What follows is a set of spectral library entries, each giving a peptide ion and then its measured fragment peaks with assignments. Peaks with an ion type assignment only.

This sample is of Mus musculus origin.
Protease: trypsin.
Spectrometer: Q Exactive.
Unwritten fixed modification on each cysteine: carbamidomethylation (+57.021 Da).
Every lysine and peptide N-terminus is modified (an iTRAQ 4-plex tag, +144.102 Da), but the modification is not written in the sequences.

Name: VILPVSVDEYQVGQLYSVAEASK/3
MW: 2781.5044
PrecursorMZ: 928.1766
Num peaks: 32
101.071 9 immonium Q
136.076 62 immonium Y
145.108 15 intact tag
169.133 10 int. PV-CO
186.087 17 int. GQ
187.107 8 int. VS
197.128 8 int. PV
244.177 18 b1
245.077 20 int. DE
291.214 38 y1
292.129 15 int. YQ
299.171 10 int. GQL
302.134 14 int. SVD
357.261 47 b2
378.247 49 y2
442.349 16 a3
449.284 41 y3
470.345 100 b3
498.256 10 int. PVSVD
578.327 24 y4
649.366 33 y5
666.468 36 b5
735.488 19 b6-H2O
748.432 12 y6
753.501 17 b6
834.558 16 b7-H2O
835.464 29 y7
967.593 14 b8
998.528 28 y8
1096.636 25 b9
1111.610 8 y9
1296.691 8 y11
Confidence: 0.99

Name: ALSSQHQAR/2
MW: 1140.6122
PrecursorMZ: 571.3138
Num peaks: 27
110.071 50 immonium H
145.108 42 intact tag
158.092 12 y1-NH3
175.119 58 y1
188.150 49 a1
216.146 79 b1
246.156 19 y2
266.124 38 int. QH
301.235 11 a2
329.230 24 b2
374.213 20 y3
384.709 12 b6^2
398.251 16 b3-H2O
416.260 11 b3
440.189 11 int. SSQH
448.739 12 b7^2
485.283 14 b4-H2O
494.247 26 y4-NH3
511.273 32 y4
613.343 20 b5-H2O
631.353 27 b5
639.335 13 y5
726.363 40 y6
796.369 14 y7-NH3
813.396 100 y7
909.456 13 y8-NH3
926.480 95 y8
Confidence: 0.99

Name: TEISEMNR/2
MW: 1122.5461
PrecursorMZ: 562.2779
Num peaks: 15
145.109 57 intact tag
158.092 21 y1-NH3
175.119 100 y1
218.161 55 a1
246.157 41 b1
272.135 24 y2-NH3
375.200 36 b2
403.174 10 y3-NH3
420.201 25 y3
488.284 18 b3
636.277 41 y5
686.348 13 b5-H2O
704.359 22 b5
749.361 39 y6
878.406 37 y7
Confidence: 0.99

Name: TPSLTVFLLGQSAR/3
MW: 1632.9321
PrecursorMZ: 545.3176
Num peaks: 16
120.081 100 immonium F
145.108 16 intact tag
158.092 12 y1-NH3
175.119 33 y1
246.157 16 b1
461.245 9 y4
518.268 73 y5
626.363 41 b5-H2O
631.353 51 y6
644.375 9 b5
646.366 27 y12^2
725.431 22 b6-H2O
743.443 29 b6
744.436 22 y7
890.511 14 b7
891.504 17 y8
Confidence: 0.99